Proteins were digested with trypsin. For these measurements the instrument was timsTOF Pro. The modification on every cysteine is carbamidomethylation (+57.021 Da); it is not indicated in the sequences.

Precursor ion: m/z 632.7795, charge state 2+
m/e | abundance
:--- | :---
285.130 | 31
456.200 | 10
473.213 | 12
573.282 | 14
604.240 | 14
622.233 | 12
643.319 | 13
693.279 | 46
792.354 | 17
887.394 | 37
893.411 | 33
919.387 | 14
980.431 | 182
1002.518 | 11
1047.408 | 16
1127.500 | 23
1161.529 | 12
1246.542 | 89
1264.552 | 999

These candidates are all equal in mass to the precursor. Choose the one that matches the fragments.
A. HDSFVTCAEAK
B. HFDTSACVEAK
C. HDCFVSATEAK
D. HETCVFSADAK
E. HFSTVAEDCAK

The answer is E, HFSTVAEDCAK.

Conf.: confident
Fragment annotation:
m/z 285.130: b2
m/z 473.213: b4
m/z 604.240: y5-H2O
m/z 643.319: b6
m/z 693.279: y6
m/z 792.354: y7
m/z 887.394: b8
m/z 893.411: y8
m/z 980.431: y9
m/z 1047.408: b9
m/z 1127.500: y10
m/z 1264.552: precursor